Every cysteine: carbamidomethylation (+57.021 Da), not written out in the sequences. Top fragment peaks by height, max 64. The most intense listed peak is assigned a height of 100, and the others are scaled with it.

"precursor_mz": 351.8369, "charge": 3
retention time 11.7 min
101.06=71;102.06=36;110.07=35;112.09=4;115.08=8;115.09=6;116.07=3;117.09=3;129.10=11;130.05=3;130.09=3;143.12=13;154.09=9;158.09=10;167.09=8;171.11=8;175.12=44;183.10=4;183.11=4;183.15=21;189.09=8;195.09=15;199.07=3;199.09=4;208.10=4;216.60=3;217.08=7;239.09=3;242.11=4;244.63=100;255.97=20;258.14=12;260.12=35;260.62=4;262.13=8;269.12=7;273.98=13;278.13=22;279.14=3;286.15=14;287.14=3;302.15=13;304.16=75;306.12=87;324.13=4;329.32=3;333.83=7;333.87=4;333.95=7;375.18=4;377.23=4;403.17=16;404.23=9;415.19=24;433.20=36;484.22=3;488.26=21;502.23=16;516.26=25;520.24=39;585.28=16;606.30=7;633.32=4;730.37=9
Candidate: EGHPLSEER
Match confidence: very strong
Elemental formula: C43H68N14O17
Precursor mass error: +0.2 ppm
Share of listed intensity explained: 53%
Cleavages seen: 6 of 8
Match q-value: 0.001
Protein match: Secretogranin-1 (Chgb, P16014)
Cleavage: one end was not made by the enzyme
Order not fixed by the main ion series: E1-H3
What each peak is: 306.12: b3-H2O, 304.16: y2, 175.12: y1, 520.24: y4, 102.06: a1, 433.20: y3, 110.07: imm H, 516.26: b5-H2O, 415.19: y3-H2O, 403.17: b4-H2O, 502.23: y4-H2O, 195.09: int(GH), 286.15: y2-H2O, 302.15: b6-H2O^2, 158.09: y1-NH3, 730.37: y6, 167.09: int(GH-CO), 189.09: int(SE-CO), 217.08: int(SE), 208.10: y3-H2O^2, 324.13: b3, 112.09: imm R-NH3, 260.62: y4^2, 633.32: y5, 287.14: y2-NH3, 199.07: int(SE-H2O)

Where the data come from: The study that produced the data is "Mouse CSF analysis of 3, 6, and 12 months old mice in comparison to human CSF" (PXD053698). Species in the dataset: Homo sapiens and Mus musculus. Conditions of this sample: material: cerebrospinal fluid. The digest was prepared with trypsin. Recorded with HCD fragmentation (instrument: Q Exactive).